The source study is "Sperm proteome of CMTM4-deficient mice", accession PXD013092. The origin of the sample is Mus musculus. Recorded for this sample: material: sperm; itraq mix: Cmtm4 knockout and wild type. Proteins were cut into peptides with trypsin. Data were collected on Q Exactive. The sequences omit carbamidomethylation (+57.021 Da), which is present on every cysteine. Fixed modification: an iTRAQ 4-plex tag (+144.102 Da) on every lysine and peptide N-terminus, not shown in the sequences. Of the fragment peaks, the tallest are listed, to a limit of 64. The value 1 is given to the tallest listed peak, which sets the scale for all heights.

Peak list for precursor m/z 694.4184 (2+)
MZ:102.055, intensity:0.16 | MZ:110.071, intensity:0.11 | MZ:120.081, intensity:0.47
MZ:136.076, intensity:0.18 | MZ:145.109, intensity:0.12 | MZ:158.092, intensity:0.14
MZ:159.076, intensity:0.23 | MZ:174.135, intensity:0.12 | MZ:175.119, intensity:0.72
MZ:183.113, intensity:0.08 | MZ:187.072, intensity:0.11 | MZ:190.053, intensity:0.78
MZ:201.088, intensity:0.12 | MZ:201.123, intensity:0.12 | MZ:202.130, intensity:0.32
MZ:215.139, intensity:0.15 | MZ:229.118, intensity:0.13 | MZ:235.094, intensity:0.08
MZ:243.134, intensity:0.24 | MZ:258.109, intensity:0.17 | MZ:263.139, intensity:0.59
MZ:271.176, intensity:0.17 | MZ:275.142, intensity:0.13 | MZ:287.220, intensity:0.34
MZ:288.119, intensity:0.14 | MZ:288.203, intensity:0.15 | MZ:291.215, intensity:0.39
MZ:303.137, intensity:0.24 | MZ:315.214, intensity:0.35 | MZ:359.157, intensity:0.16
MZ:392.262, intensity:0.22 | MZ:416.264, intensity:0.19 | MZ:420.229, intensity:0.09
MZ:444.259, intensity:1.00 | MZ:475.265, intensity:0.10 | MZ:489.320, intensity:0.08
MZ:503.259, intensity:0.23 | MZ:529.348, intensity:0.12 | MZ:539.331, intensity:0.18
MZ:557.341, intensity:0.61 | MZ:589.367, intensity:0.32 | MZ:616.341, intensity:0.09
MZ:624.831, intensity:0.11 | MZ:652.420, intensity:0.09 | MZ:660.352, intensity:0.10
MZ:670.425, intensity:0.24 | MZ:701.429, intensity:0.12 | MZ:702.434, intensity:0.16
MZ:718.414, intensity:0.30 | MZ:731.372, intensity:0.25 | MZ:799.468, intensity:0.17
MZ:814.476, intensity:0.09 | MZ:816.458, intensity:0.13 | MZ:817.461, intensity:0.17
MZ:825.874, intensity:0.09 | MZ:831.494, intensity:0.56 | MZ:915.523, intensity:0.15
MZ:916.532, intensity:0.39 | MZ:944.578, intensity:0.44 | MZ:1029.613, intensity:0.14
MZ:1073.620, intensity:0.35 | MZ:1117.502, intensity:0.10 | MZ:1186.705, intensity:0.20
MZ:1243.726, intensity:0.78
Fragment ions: 444.259 b3 | 175.119 y1 | 557.341 b4 | 831.494 y7 | 944.578 y8 | 1073.620 y9 | 315.214 b2 | 287.220 a2 | 589.367 y5 | 202.130 b1 | 718.414 y6 | 670.425 b5 | 243.134 internal-LE | 1186.705 y10 | 416.264 a3 | 539.331 b4-H2O | 799.468 b6 | 271.176 y2-NH3 | 102.055 E immonium | 215.139 internal-LE-CO | 288.203 y2 | 158.092 y1-NH3 | 174.135 a1 | 529.348 a4 | 145.109 whole tag | 201.123 internal-SL | 652.420 b5-H2O | 183.113 internal-SL-H2O
Call: GLELLETSLLR
Confidence in the match: 0.99
Modifications: only the fixed ones; Explained intensity: 51%; Backbone bonds with an ion: 8 of 10; From protein: Glomulin (Glmn, Q8BZM1); Location: 334-344; Species: Mus musculus; Precursor neutral mass: 1386.822 Da